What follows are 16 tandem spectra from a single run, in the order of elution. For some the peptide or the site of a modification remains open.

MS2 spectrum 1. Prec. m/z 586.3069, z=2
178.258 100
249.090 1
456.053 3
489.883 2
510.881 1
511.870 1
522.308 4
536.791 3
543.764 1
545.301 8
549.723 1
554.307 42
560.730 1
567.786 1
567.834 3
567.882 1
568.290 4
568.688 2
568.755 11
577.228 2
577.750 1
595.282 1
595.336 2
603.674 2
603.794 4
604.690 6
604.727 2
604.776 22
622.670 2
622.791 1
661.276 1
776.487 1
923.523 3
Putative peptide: no peptide assigned

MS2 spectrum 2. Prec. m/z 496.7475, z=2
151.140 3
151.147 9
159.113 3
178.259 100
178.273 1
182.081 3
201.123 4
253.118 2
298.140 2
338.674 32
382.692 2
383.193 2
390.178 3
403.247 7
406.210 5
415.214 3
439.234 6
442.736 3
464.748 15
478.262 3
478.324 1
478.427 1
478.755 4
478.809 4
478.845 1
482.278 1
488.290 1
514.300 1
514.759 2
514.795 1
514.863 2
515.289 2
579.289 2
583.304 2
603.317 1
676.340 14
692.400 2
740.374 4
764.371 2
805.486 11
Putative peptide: DLM(+15.99)KVHAY (0.90)
Peak identities: y1 182.08; a2 201.12; y2 253.12; y6++ 382.69; y3 390.18; b7++ 406.21; y7++ 439.23; parent-CH4SO++ 464.75; b5 603.32; b6 740.37; y6 764.37

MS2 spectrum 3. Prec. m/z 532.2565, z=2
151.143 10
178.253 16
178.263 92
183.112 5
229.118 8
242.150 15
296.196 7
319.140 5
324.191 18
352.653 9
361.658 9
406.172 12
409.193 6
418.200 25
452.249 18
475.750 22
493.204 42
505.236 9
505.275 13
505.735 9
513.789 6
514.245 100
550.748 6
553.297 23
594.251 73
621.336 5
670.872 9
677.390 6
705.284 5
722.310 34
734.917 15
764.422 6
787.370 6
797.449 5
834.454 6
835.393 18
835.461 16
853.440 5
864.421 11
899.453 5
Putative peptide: EVIQTSSHY (0.99)
Peak identities: b2 229.12; internal IQ 242.15; y2 319.14; b3-H2O 324.19; y6-H2O++ 352.65; y6++ 361.66; y3 406.17; y7-H2O++ 409.19; y7++ 418.20; b4-H2O 452.25; y4 493.20; b5-H2O 553.30; y5 594.25; y6-NH3 705.28; y6 722.31; y7 835.39; b8-H2O 864.42

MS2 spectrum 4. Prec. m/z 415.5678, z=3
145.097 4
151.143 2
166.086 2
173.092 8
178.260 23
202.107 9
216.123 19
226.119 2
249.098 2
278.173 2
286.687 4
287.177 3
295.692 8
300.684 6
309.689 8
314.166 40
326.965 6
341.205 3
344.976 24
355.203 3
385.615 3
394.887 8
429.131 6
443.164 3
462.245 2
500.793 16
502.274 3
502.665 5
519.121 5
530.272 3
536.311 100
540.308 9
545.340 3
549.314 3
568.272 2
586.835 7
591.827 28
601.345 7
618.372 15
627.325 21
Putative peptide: KRFSVPVQHF (0.90)
Peak identities: y1 166.09; b5-H2O++ 300.68; b5++ 309.69; y5++ 314.17; internal PVQH 462.25; b4-NH3 502.27; y4 530.27; b9++ 540.31; b5-NH3 601.35; b5 618.37; y5 627.33

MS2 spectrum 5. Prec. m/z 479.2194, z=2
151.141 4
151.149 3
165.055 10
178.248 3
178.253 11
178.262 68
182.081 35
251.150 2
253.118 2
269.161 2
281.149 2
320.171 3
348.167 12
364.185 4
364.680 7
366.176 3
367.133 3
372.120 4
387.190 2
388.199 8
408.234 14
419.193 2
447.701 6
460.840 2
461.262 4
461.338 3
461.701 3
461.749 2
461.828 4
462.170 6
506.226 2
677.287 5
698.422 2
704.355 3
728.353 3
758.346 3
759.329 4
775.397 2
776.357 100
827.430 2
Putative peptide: YPTGSGNVY (0.98)
Peak identities: y1 182.08; y2 281.15; b4 419.19; b5 506.23; b7 677.29; b8-H2O 758.35; b8-NH3 759.33; b8 776.36

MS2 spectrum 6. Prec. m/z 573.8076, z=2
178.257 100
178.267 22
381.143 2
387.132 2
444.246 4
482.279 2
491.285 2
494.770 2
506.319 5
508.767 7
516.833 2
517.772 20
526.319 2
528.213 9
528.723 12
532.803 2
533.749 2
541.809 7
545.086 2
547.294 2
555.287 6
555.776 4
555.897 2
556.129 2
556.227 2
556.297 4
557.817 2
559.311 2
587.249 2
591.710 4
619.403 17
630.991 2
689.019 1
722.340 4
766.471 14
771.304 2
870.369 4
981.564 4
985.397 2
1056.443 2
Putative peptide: HRVLIFSQM(+15.99) (0.85); or HRVLLFSQM(+15.99) (0.15)
Peak identities for the leading candidate: y3 381.14; b8-H2O++ 482.28; b8++ 491.29; b4 506.32; y4 528.21; parent-CH4SO++ 541.81; b5 619.40; b6 766.47; b8 981.56

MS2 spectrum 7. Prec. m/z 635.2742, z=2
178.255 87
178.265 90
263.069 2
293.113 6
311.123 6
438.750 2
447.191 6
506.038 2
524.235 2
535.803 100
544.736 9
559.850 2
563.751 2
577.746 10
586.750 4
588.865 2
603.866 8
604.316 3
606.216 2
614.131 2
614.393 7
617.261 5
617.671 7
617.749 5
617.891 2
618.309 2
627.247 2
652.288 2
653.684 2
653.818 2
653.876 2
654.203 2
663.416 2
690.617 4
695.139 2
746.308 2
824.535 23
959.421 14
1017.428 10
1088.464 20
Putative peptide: EPNNYQNVEY (0.90)
Peak identities: y2-H2O 293.11; y2 311.12; y4 524.24; y5 652.29; b6 746.31; b8 959.42; b9 1088.46

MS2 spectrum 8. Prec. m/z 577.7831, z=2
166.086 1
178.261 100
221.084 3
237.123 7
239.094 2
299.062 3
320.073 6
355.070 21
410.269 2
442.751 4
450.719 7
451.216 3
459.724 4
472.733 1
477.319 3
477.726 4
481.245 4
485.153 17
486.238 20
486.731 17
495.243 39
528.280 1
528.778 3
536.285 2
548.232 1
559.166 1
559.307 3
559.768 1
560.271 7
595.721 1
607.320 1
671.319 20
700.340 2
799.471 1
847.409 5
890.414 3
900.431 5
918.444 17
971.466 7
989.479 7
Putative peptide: EVRNSNFAAF (0.90)
Peak identities: y1 166.09; y2 237.12; b8-H2O++ 450.72; b8-NH3++ 451.22; b8++ 459.72; b9-H2O++ 486.24; b9-NH3++ 486.73; b9++ 495.24; b6 700.34; b7 847.41; b8-H2O 900.43; b8 918.44; b9-H2O 971.47; b9 989.48

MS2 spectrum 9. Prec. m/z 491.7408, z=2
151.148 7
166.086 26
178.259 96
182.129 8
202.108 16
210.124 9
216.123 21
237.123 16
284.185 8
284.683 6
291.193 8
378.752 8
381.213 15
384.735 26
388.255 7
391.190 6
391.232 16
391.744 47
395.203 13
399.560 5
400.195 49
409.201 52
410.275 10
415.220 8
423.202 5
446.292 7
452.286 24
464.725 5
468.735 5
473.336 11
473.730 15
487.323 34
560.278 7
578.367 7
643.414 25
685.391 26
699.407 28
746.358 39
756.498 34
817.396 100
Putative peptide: GRTGTSWAF (0.90)
Peak identities: y1 166.09; y2 237.12; b8-H2O++ 400.20; b8++ 409.20; y3 423.20; b6 560.28; b7 746.36; b8 817.40

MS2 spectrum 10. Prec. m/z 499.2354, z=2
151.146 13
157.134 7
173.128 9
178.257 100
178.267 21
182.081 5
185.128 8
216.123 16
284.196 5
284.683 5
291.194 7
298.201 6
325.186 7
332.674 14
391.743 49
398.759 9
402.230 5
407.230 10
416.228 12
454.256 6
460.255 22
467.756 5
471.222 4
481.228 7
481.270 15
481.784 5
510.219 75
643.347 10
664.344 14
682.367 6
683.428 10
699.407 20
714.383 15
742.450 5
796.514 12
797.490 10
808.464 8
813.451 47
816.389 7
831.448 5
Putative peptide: YPQVPSSGY (0.90)
Peak identities: y1 182.08; b4-NH3 471.22; y5 510.22; b8 816.39
Further peaks fit a co-eluting peptide: AIVAYGLYK/2 at m/z 499.29, with b2 185.13; b3 284.20; y5 643.35; y6 714.38; y7 813.45

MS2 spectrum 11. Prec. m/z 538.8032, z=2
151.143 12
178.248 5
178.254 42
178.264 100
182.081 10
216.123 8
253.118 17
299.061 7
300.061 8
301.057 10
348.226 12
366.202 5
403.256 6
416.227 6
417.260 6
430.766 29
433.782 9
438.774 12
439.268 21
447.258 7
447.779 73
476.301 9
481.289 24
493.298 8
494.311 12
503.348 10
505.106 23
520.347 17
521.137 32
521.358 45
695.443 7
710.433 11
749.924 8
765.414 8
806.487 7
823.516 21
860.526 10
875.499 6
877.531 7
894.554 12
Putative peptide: DTPDKLLKF (0.90)
Peak identities: y7++ 430.77; b8-H2O++ 447.26; y8++ 481.29; y4 520.35; b7-H2O 765.41; y7 860.53

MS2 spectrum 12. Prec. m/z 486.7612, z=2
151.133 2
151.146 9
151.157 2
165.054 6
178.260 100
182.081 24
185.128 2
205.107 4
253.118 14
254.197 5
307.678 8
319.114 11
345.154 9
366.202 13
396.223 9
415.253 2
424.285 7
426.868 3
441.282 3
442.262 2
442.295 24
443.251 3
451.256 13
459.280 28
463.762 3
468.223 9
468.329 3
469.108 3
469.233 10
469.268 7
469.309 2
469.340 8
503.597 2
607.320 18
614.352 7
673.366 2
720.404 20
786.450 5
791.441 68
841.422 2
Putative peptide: DAVHAILAY (0.70); or HEINLIAY (0.25)
Peak identities for the leading candidate: y1 182.08; y2 253.12; y3 366.20; b8++ 396.22; b6 607.32; b7 720.40; y7 786.45; b8 791.44

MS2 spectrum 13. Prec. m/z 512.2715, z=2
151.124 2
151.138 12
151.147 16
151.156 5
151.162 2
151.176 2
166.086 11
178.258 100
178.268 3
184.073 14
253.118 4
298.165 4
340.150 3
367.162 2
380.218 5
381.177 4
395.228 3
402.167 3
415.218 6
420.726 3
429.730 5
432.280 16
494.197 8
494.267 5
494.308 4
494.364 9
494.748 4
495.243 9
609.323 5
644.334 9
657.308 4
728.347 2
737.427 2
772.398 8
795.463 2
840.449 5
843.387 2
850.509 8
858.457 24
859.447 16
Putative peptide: SVVETQTLF (0.90)
Peak identities: y1 166.09; y3 380.22; b4 415.22; y5 609.32; b7-NH3 728.35; b8-H2O 840.45; b8 858.46

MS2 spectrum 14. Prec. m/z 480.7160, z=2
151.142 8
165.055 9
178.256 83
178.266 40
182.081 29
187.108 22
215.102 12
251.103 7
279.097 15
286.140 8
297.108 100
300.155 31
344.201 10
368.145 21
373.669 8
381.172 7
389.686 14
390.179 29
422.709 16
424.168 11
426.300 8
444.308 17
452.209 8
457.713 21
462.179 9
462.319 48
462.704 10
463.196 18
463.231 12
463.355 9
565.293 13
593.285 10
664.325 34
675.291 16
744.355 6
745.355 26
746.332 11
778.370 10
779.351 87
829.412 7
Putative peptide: unassigned

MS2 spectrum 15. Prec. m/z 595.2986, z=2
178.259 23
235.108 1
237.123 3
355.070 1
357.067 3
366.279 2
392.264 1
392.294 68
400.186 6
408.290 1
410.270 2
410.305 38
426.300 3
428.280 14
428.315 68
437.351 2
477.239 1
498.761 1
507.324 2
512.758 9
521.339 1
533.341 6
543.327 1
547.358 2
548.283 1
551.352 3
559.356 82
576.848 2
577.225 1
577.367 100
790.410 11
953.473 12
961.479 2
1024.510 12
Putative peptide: DIYRELYAF (0.90)
Peak identities: y2 237.12; y3 400.19; b7++ 477.24; b8++ 512.76; b4 548.28; b6 790.41; b7 953.47; y7 961.48; b8 1024.51

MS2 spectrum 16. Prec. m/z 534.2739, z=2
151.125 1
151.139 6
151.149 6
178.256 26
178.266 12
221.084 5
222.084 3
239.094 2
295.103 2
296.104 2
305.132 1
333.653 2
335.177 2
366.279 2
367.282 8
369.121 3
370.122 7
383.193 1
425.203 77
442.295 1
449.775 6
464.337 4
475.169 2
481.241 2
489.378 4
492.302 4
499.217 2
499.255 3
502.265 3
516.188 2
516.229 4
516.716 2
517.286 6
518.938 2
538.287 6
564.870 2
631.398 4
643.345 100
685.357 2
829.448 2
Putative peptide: GVPEFISVGY (0.90)
Peak identities: b4 383.19; y4 425.20; y5 538.29; b6 643.35; y6 685.36; b8 829.45

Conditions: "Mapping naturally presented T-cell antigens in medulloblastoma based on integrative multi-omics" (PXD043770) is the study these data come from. organism=Homo sapiens. Recorded for this sample: material: brain tumor tissue; clinical group: medulloblastoma; extract: HLA class I immunoprecipitation (W6/32). Undigested sample; no protease applied. Instrument: Orbitrap Fusion Lumos, CID.